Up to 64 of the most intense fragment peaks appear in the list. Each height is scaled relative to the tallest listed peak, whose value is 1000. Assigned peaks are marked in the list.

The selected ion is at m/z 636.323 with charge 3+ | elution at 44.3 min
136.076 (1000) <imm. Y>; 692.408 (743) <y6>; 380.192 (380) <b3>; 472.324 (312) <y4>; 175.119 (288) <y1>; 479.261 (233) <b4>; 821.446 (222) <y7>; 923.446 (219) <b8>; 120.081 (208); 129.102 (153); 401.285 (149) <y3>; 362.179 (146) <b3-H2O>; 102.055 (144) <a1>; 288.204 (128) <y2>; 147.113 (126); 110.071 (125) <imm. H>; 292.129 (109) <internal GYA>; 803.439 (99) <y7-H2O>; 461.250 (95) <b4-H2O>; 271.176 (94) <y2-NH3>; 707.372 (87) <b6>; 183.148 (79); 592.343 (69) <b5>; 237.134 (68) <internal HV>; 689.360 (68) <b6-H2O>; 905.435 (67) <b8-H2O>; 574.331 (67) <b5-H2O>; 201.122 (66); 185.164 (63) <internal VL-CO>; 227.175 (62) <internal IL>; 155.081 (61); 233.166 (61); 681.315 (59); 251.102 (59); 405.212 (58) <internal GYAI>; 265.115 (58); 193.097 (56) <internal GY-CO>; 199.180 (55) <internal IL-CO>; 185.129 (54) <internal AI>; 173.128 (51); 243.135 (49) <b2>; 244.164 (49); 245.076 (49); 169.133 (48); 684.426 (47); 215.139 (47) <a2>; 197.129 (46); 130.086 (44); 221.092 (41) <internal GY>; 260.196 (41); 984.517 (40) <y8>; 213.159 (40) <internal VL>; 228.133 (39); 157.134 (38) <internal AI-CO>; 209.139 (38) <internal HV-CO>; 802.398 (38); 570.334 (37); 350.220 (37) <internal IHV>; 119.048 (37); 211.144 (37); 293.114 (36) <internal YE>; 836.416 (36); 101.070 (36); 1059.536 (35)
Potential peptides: {"EIHVLDTDYEGYAILR": "99%"}
Modifications: none | Calculated mass: 1905.9472 Da | Intensity explained: 78% | Backbone bonds with an ion: 12 of 15

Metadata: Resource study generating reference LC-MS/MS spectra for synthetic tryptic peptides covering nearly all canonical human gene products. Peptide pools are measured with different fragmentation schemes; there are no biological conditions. Sample conditions: run type: standard. The fragments were produced by HCD. Material: synthetic peptides.